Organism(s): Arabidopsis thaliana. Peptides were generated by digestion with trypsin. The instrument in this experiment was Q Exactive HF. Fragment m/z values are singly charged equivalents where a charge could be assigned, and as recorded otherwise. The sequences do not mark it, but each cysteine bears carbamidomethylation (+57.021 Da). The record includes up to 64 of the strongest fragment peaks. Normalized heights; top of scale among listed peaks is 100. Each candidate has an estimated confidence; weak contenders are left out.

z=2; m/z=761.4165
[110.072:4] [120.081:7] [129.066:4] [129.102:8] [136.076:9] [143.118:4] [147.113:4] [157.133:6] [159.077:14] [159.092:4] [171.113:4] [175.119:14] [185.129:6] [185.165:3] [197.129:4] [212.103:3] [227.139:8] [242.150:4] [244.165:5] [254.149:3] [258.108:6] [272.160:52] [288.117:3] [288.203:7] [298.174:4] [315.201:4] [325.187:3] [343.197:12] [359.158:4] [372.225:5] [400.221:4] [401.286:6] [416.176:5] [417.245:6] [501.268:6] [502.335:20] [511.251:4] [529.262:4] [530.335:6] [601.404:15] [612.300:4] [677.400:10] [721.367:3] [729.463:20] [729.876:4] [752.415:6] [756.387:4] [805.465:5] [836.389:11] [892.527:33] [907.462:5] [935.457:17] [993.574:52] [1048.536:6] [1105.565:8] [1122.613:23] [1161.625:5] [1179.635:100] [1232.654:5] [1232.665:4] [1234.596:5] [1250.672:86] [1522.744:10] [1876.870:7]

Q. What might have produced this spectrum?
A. TGIAGETYQVTLLR
Confidence in the match: 99%

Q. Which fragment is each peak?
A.
int(AG): 129.066
Imm-Y: 136.076
int(GI-CO): 143.118
int(IA-CO): 157.133
b2+: 159.077
int(GI): 171.113
y1+: 175.119
int(IA): 185.129
int(GIA): 242.150
a3+: 244.165
b3-H2O+: 254.149
int(AGE): 258.108
b3+: 272.160
int(GET): 288.117
y2+: 288.203
a4+: 315.201
b4-H2O+: 325.187
b4+: 343.197
int(AGET): 359.158
a5+: 372.225
b5+: 400.221
y3+: 401.286
a6+: 501.268
y4+: 502.335
b6-H2O+: 511.251
b6+: 529.262
y5+: 601.404
b7-H2O+: 612.300
y6+: 729.463
p-H2O++: 752.415
y7+: 892.527
y8+: 993.574
y9+: 1122.613
y10-H2O+: 1161.625
y10+: 1179.635
y11-H2O+: 1232.665
y11+: 1250.672